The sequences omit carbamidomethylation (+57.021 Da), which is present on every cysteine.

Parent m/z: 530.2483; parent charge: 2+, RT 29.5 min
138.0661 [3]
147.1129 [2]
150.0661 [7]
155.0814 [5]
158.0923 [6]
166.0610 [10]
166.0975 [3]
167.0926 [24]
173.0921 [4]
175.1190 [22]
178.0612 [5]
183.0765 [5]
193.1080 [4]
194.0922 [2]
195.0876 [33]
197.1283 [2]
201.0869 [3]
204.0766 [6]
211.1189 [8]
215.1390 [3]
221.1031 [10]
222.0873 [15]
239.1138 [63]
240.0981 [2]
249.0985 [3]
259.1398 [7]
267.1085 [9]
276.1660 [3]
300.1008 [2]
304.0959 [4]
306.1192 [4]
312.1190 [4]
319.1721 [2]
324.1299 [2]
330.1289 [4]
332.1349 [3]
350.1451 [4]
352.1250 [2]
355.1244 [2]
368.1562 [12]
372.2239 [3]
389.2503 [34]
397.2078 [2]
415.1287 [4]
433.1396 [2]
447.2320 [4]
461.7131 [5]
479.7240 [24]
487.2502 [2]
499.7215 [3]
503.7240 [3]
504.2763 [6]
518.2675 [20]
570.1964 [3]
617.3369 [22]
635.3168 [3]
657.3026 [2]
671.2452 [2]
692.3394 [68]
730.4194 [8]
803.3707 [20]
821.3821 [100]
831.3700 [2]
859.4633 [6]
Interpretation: THEGMDLTR, probability 99%
Theoretical neutral mass: 1058.4815 Da; Precursor error: +0.5 ppm; Explained intensity: 64%; Bond coverage: 8 of 8; Species: Cajanus cajan; Neutral mass: 1058.482 Da
Peak assignments: 175.12 y1; 276.17 y2; 389.25 y3; 504.28 y4; 635.32 y5; 692.34 y6; 821.38 y7; 479.72 y8^2+; 239.11 b2; 368.16 b3; 671.25 b6; 158.09 y1-NH3; 259.14 y2-NH3; 372.22 y3-NH3; 487.25 y4-NH3; 803.37 y7-H2O; 221.10 b2-H2O; 350.15 b3-H2O; 211.12 a2; 197.13 LT-H2O internal; 215.14 LT internal; 249.10 HE-H2O internal; 267.11 HE internal; 304.10 GMD internal; 306.12 HEG-H2O internal; 324.13 HEG internal; 433.14 EGMD internal

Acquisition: The sample comes from Cajanus cajan. The proteins underwent trypsin digestion. Acquired on Q Exactive HF.